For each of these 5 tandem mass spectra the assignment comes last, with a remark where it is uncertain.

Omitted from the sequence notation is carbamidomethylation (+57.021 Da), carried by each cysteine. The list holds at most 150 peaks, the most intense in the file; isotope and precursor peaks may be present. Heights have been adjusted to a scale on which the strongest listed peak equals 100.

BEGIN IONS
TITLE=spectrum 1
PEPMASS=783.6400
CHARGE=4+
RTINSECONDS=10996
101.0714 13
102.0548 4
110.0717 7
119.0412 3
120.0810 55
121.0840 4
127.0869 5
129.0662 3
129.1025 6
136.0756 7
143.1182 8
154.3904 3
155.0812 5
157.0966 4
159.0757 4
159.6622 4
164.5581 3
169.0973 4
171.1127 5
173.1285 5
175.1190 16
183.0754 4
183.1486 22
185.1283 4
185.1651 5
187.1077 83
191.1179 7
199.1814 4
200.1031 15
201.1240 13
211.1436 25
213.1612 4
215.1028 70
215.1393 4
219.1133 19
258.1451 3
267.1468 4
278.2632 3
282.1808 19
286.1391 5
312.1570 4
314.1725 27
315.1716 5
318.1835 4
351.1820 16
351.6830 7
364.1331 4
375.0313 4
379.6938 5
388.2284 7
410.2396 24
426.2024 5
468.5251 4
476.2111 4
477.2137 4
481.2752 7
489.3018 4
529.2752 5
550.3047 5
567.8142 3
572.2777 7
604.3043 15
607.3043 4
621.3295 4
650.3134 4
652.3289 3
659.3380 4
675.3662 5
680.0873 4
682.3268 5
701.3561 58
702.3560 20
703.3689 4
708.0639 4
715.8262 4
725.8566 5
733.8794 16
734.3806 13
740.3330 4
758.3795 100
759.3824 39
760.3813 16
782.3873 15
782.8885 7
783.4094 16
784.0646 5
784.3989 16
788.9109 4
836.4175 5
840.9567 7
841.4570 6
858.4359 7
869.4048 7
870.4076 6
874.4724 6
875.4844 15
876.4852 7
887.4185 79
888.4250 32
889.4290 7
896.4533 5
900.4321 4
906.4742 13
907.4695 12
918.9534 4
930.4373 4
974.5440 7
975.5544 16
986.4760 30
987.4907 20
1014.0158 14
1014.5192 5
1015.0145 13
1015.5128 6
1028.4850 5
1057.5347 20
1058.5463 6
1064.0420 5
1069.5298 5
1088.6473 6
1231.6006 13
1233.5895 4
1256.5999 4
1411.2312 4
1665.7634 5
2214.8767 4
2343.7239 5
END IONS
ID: DVVFNYLHATAFQ(deam)GTPLAQAVEGPSENVR - 75% / DVVFN(deam)YLHATAFQGTPLAQAVEGPSENVR - 5% / DVVFNYLHATAFQGTPLAQAVEGPSENVR selected as M+1 - 5%
Source protein: Cytochrome b-c1 complex subunit 1, mitochondrial (UQCRC1, P31930)
Interpreted peaks (top candidate):
- y1+ +R, 175.1190
- y3+ +NV, 388.2284
- y5+ +SE, 604.3043
- y6+ +P, 701.3561
- y6++, 351.1820
- y7+ +G, 758.3795
- y7++, 379.6938
- y8+ +E, 887.4185
- y9+ +V, 986.4760
- y10+ +A, 1057.5347
- y10++, 529.2752
- y12+ +AQ, 1256.5999
- y14++ +PL, 733.8794
- b2+ +DV, 215.1028
- b3+ +V, 314.1725
- b11+, 1231.6006
- b15+, 1665.7634
- y8-H2O+, 869.4048
- y20-NH3++, 1028.4850
- y21-NH3++, 1064.0420
- b10-NH3++, 572.2777
- b11-H2O++, 607.3043
- a2+, 187.1077
- internal GP-CO, 127.0869
- internal AV-CO, 143.1182
- internal GP, 155.0812
- internal GT, 159.0757
- internal AV, 171.1127
- internal PL-CO, 183.1486
- internal LA, 185.1283
- internal AF-CO, 191.1179
- internal AQ, 200.1031
- internal PL, 211.1436
- internal AF, 219.1133
- internal PLA, 282.1808
- internal VEG, 286.1391
- internal PLAQ, 410.2396
- internal PLAQA, 481.2752
- imm Q, 101.0714
- imm E, 102.0548
- imm H, 110.0717
- imm F, 120.0810
- imm Y, 136.0756
- imm F isotope, 121.0840
- y6++ isotope, 351.6830
- y6+ isotope, 702.3560
- y14++ isotope, 734.3806
- y7+ isotope, 759.3824
- y7+ 2nd isotope, 760.3813
- y8-H2O+ isotope, 870.4076
- y8+ isotope, 888.4250
- y8+ 2nd isotope, 889.4290
- y10+ isotope, 1058.5463

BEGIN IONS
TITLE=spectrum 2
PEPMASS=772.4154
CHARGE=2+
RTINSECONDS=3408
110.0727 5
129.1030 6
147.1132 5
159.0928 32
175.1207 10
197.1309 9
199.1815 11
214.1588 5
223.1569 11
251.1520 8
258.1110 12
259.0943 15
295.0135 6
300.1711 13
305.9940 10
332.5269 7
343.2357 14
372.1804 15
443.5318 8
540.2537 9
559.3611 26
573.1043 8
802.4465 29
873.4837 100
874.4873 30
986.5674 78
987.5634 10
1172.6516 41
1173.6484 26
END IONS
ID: EQ(deam)LWLANEGLITR - 99%
Calculated monoisotopic mass: 1542.8042 Da; Precursor error: +7.8 ppm; Backbone bonds with an ion: 7 of 12; Source protein: Ras GTPase-activating-like protein IQGAP1 (IQGAP1, P46940); Residues whose order the peaks leave open: E1-Q2, N7-E8, G9-T12
Interpreted peaks:
- y1+ +R, 175.1207
- y5+, 559.3611
- y7+ +NE, 802.4465
- y8+ +A, 873.4837
- y9+ +L, 986.5674
- y10+ +W, 1172.6516
- b2+ +EQ(deam), 259.0943
- b3+ +L, 372.1804
- b4-H2O+, 540.2537
- internal LW, 300.1711
- imm W, 159.0928
- y8+ isotope, 874.4873
- y9+ isotope, 987.5634
- y10+ isotope, 1173.6484

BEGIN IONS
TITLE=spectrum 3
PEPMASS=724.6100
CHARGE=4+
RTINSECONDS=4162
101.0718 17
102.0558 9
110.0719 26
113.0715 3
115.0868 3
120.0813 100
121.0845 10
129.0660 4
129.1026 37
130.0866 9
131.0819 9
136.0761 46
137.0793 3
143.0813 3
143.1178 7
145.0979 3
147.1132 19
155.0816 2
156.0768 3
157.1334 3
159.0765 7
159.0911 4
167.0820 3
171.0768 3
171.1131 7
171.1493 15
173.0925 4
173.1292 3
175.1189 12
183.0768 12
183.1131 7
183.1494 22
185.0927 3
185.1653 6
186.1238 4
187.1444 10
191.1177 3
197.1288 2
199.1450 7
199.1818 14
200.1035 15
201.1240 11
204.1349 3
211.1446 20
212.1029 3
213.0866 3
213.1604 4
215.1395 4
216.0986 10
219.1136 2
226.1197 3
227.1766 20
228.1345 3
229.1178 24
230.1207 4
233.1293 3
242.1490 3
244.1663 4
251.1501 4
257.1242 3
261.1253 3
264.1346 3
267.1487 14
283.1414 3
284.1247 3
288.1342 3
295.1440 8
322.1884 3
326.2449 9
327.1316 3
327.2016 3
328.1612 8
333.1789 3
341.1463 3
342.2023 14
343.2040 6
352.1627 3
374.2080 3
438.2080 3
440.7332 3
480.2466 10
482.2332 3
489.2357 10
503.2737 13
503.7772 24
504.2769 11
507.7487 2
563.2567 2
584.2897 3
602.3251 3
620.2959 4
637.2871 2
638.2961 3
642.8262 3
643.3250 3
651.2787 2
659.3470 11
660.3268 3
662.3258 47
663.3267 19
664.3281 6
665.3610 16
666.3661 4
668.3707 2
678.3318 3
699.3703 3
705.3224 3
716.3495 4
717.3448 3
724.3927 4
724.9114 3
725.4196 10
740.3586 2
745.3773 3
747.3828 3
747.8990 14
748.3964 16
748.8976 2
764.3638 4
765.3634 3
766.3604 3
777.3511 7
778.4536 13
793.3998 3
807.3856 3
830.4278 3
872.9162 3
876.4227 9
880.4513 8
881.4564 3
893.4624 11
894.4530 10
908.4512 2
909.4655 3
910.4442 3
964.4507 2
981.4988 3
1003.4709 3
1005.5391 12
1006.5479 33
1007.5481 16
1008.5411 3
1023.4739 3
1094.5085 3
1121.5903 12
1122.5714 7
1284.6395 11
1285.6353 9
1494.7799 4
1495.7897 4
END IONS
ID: AQQIHSQTSQQ(deam)YPLYDLDLGKFGEK - 50% / AQQIHSQTSQ(deam)QYPLYDLDLGKFGEK - 35% / AQQIHSQTSQQYPLYDLDLGKFGEK selected as M+1 - 10%
Source protein: Desmoplakin (DSP, P15924)
Interpreted peaks (top candidate):
- y1+ +K, 147.1132
- y3+ +GE, 333.1789
- y4+ +F, 480.2466
- y6+ +GK, 665.3610
- y7+ +L, 778.4536
- y8+ +D, 893.4624
- y9+ +L, 1006.5479
- y9++, 503.7772
- y10+ +D, 1121.5903
- y11+ +Y, 1284.6395
- y11++, 642.8262
- y12++ +L, 699.3703
- y13+ +P, 1494.7799
- y13++, 747.8990
- b2+ +AQ, 200.1035
- b3+ +Q, 328.1612
- b7+, 793.3998
- b8+ +T, 894.4530
- y1-H2O+, 129.1026
- y1-NH3+, 130.0866
- b2-NH3+, 183.0768
- b8-H2O+, 876.4227
- b9-NH3+, 964.4507
- b9-H2O++, 482.2332
- internal LG-CO, 143.1178
- internal LG, 171.1131
- internal PL-CO, 183.1494
- internal GK, 186.1238
- internal DL-CO, 201.1240
- internal PL, 211.1446
- internal SQ, 216.0986
- internal DL, 229.1178
- internal YP-CO, 233.1293
- internal QI, 242.1490
- internal IH, 251.1501
- internal QQ, 257.1242
- internal YP, 261.1253
- internal LDL, 342.2023
- internal YPL, 374.2080
- internal PLYD, 489.2357
- internal PLYDLD, 717.3448
- imm Q, 101.0718
- imm E, 102.0558
- imm H, 110.0719
- imm F, 120.0813
- imm Y, 136.0761
- imm F isotope, 121.0845
- imm Y isotope, 137.0793
- internal DL isotope, 230.1207
- internal LDL isotope, 343.2040
- y9++ isotope, 504.2769
- y11++ isotope, 643.3250
- y6+ isotope, 666.3661
- y13++ isotope, 748.3964
- y13++ 2nd isotope, 748.8976
- y9+ isotope, 1007.5481
- y11+ isotope, 1285.6353
- y13+ isotope, 1495.7897

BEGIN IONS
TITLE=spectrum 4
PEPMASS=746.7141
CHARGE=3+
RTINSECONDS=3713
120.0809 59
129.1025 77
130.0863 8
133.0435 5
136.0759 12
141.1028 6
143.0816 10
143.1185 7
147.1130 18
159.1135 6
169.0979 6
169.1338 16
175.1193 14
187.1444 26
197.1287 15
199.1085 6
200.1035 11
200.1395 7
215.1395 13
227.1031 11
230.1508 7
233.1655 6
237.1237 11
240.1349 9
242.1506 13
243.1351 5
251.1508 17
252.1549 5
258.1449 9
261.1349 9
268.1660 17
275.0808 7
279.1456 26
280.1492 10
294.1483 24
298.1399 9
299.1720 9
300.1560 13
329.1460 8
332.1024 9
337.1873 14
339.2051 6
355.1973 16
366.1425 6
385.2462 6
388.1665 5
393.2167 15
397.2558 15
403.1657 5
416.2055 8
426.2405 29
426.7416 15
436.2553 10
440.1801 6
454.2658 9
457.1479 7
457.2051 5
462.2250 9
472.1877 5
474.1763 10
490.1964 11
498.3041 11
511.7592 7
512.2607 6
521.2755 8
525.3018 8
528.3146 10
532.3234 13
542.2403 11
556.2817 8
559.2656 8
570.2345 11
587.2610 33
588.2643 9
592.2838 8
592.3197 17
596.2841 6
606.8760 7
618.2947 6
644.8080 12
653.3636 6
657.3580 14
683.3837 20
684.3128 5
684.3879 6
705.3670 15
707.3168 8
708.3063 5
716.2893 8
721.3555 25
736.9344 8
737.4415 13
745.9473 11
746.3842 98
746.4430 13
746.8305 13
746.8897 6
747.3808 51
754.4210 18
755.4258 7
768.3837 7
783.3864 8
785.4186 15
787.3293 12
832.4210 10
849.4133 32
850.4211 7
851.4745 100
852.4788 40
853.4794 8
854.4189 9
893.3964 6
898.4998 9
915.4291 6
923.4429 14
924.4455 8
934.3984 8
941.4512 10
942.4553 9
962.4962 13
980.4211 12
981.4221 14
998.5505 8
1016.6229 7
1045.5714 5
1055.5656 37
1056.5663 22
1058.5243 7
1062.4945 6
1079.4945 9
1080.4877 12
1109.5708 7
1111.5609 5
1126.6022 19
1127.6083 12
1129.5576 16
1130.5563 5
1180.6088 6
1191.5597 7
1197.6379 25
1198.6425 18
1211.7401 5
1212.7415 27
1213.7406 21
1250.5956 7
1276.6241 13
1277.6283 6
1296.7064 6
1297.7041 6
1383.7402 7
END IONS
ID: AAGCNIPVASVAAGFPAGQTHLK selected as M+1 - 90%
Calculated monoisotopic mass: 2236.1423 Da; Backbone bonds with an ion: 18 of 22; Source protein: Deoxyribose-phosphate aldolase (DERA, Q9Y315); Residues whose order the peaks leave open: C4-N5, G18-Q19, H21-L22
Interpreted peaks:
- y1+ +K, 147.1130
- y3+ +HL, 397.2558
- y4+ +T, 498.3041
- y6+ +GQ, 683.3837
- y7+ +A, 754.4210
- y8+ +P, 851.4745
- y8++, 426.2405
- y9+ +F, 998.5505
- y10+ +G, 1055.5656
- y11+ +A, 1126.6022
- y12+ +A, 1197.6379
- y13+ +V, 1296.7064
- y14+ +S, 1383.7402
- b2+ +AA, 143.0816
- b3+ +G, 200.1035
- b5+ +CN, 474.1763
- b6+ +I, 587.2610
- b7+ +P, 684.3128
- b8+ +V, 783.3864
- b9+ +A, 854.4189
- b10+ +S, 941.4512
- b12+ +VA, 1111.5609
- y1-H2O+, 129.1025
- y1-NH3+, 130.0863
- y11-NH3+, 1109.5708
- y12-NH3+, 1180.6088
- b5-NH3+, 457.1479
- b6-NH3+, 570.2345
- b10-H2O+, 923.4429
- a6+, 559.2656
- parent+++, 746.3842
- internal VAS-H2O, 240.1349
- internal VAA, 242.1506
- internal VAS, 258.1449
- internal PVA, 268.1660
- internal VAAG, 299.1720
- internal GCN, 332.1024
- internal PVAS, 355.1973
- internal CNI, 388.1665
- internal PVASV, 454.2658
- internal PVASVA, 525.3018
- internal PAGQTH, 592.2838
- imm F, 120.0809
- imm C(cam), 133.0435
- y8++ isotope, 426.7416
- b6+ isotope, 588.2643
- y6+ isotope, 684.3879
- y7+ isotope, 755.4258
- y8+ isotope, 852.4788
- y8+ 2nd isotope, 853.4794
- b10-H2O+ isotope, 924.4455
- b10+ isotope, 942.4553
- y10+ isotope, 1056.5663
- y11+ isotope, 1127.6083
- y12+ isotope, 1198.6425
- y13+ isotope, 1297.7041

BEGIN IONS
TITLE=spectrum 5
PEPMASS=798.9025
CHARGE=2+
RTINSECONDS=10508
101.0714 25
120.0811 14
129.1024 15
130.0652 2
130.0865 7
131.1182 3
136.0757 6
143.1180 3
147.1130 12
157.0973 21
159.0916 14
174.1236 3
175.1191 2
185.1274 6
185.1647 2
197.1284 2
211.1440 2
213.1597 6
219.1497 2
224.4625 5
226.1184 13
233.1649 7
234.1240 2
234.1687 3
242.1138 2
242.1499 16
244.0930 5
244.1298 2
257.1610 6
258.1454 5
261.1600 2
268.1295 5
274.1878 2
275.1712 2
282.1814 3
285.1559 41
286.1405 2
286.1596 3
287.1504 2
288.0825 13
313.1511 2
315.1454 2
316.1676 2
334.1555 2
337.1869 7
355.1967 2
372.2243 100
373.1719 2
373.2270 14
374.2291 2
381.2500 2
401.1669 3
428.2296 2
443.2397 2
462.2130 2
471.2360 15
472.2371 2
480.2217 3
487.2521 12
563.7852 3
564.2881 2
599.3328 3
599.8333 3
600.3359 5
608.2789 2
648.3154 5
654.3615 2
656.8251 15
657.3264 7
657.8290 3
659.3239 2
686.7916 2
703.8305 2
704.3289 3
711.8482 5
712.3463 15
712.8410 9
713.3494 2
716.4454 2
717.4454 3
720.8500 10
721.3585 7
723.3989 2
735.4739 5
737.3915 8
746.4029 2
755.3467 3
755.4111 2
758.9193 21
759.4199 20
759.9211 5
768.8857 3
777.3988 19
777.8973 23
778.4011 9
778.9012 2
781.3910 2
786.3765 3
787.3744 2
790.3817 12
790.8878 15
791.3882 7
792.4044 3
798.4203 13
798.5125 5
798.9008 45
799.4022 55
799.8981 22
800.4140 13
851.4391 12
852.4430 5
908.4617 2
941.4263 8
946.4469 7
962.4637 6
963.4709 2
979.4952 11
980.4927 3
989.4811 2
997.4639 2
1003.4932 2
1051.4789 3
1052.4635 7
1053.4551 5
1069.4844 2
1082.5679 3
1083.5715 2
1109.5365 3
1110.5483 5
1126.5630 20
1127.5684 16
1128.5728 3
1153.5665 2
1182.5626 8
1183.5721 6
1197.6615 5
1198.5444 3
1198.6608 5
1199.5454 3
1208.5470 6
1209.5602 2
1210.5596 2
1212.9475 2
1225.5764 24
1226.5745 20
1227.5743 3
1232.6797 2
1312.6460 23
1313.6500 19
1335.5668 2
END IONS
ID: (carb)-LQWFQNHLDPQK - 99%
Calculated monoisotopic mass: 1595.7845 Da; Precursor error: +3.7 ppm; Backbone bonds with an ion: 11 of 11; Source protein: Translation machinery-associated protein 16 (TMA16, Q96EY4); Residues whose order the peaks leave open: none
Interpreted peaks:
- y1+ +K, 147.1130
- y2+ +Q, 275.1712
- y3+ +P, 372.2243
- y4+ +D, 487.2521
- y5+ +L, 600.3359
- y6+ +H, 737.3915
- y7+ +N, 851.4391
- y8+ +Q, 979.4952
- y9+ +F, 1126.5630
- y9++, 563.7852
- y10+ +W, 1312.6460
- y10++, 656.8251
- y11++ +Q, 720.8500
- b1+ +(carb)-L, 157.0973
- b2+ +Q, 285.1559
- b3+ +W, 471.2360
- b7+, 997.4639
- b8+ +L, 1110.5483
- b9+ +D, 1225.5764
- y1-NH3+, 130.0865
- y2-NH3+, 258.1454
- y3-NH3+, 355.1967
- y8-NH3+, 962.4637
- y9-NH3+, 1109.5365
- y10-NH3++, 648.3154
- y11-H2O++, 711.8482
- y11-NH3++, 712.3463
- b2-NH3+, 268.1295
- b9-NH3+, 1208.5470
- a1+, 129.1024
- a2+, 257.1610
- a3+, 443.2397
- parent-NH3++, 790.3817
- parent++, 798.9008
- internal PQ, 226.1184
- internal QW-CO, 287.1504
- internal QW, 315.1454
- internal WF, 334.1555
- internal QWF, 462.2130
- internal NHLD, 480.2217
- imm Q, 101.0714
- imm F, 120.0811
- imm W, 159.0916
- b2+ isotope, 286.1596
- y3+ isotope, 373.2270
- y3+ 2nd isotope, 374.2291
- b3+ isotope, 472.2371
- y9++ isotope, 564.2881
- y10++ isotope, 657.3264
- y10++ 2nd isotope, 657.8290
- y11++ isotope, 721.3585
- parent-NH3++ isotope, 790.8878
- parent-NH3++ 2nd isotope, 791.3882
- parent++ isotope, 799.4022
- parent++ 2nd isotope, 799.8981
- y7+ isotope, 852.4430
- y8-NH3+ isotope, 963.4709
- y8+ isotope, 980.4927
- y9+ isotope, 1127.5684
- y9+ 2nd isotope, 1128.5728
- b9-NH3+ isotope, 1209.5602
- b9-NH3+ 2nd isotope, 1210.5596
- b9+ isotope, 1226.5745
- b9+ 2nd isotope, 1227.5743
- y10+ isotope, 1313.6500

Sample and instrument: Sample organism: Homo sapiens. Protease: trypsin. Fragmentation technique: HCD.